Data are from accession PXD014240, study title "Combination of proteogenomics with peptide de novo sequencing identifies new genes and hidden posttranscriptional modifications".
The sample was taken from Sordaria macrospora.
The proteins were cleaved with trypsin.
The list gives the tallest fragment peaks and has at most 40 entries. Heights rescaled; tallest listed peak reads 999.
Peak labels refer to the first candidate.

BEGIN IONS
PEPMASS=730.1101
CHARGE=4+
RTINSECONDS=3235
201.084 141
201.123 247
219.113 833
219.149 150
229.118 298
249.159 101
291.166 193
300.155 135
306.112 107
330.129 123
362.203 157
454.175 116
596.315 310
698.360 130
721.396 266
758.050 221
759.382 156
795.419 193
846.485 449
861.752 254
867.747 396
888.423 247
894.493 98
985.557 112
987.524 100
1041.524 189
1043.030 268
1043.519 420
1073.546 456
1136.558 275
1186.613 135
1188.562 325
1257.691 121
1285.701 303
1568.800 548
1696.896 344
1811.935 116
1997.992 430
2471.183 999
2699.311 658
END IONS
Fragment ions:
291.166	y3
362.203	y4
596.315	y6
759.382	y7
888.423	y8
1073.546	y10
1188.562	y11
1568.800	y15
1696.896	y16
1811.935	y17
1997.992	y18
1043.030	y19(2+)
2471.183	y22
2699.311	y24
219.113	b2
201.123	int. VE-28
229.118	int. VE
300.155	int. VEA
330.129	int. EAE
Proposed peptide: AFVEAEWSWDKPALVN[Deamidated]GKEYPHASGK (98%)
Elemental formula: C135H193N33O40; Monoisotopic mass: 2916.4083 Da; Share of listed intensity explained: 62%; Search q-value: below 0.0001; Source protein: Uncharacterized protein (SMACR_02671, A0A8S9A356); Neutral mass: 2916.411 Da